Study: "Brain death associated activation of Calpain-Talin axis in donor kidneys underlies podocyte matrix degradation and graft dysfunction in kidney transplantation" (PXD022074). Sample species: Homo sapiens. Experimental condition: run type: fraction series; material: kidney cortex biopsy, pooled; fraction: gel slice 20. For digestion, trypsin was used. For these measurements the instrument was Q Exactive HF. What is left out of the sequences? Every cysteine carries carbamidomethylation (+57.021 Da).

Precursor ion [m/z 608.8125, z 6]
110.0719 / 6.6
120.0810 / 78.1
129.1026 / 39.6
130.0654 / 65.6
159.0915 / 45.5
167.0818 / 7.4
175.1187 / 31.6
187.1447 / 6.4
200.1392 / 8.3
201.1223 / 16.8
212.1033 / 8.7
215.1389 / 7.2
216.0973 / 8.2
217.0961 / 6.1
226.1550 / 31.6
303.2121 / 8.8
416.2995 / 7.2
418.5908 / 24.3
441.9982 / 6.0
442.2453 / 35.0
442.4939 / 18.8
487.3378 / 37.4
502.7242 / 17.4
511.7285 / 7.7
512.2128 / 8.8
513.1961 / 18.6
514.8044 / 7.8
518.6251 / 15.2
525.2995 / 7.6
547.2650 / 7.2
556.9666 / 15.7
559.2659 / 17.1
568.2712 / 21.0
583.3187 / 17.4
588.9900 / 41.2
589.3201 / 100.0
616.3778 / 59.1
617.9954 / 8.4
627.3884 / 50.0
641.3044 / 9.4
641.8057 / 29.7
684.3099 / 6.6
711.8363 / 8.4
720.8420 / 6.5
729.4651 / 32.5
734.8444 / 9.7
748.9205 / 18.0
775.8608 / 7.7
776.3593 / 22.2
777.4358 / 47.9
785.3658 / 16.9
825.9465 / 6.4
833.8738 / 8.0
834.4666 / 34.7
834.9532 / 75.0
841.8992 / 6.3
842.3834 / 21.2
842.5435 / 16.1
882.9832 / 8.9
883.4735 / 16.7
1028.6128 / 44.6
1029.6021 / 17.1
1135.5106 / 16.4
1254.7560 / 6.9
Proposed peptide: FN(+0.98)GGGHINHSIFWTNLSPNGGGEPKGELLEAIKR
Confidence: 0.90
Lower-ranked matches: none
Elemental formula: C163H247N47O49
Precursor mass error: +0.9 ppm
Share of listed intensity explained: 64%
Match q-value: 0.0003
From protein: Superoxide dismutase [Mn], mitochondrial (SOD2, P04179)
Measured neutral mass: 3646.831 Da
What each peak is: {"110.0719": "H immonium", "120.0810": "F immonium", "159.0915": "W immonium", "175.1187": "y1", "200.1392": "y3-NH3^2", "201.1223": "SI internal", "212.1033": "PN internal", "216.0973": "TN internal", "226.1550": "PK internal", "303.2121": "y2", "416.2995": "y3", "418.5908": "y11^3", "487.3378": "y4", "502.7242": "b10-H2O^2", "511.7285": "b10^2", "512.2128": "PNGGGE internal", "514.8044": "y9^2", "518.6251": "y15^3", "525.2995": "PKGEL internal", "559.2659": "b11-H2O^2", "568.2712": "b11^2", "588.9900": "y17^3", "616.3778": "y5", "617.9954": "y18^3", "627.3884": "y11^2", "641.8057": "b12^2", "684.3099": "b7", "729.4651": "y6", "734.8444": "b13^2", "748.9205": "y14^2", "776.3593": "b14-H2O^2", "777.4358": "y15^2", "785.3658": "b14^2", "825.9465": "y16-NH3^2", "833.8738": "b15-NH3^2", "834.4666": "y16^2", "842.3834": "b15^2", "842.5435": "y7", "882.9832": "y17^2", "1028.6128": "y9", "1135.5106": "b11"}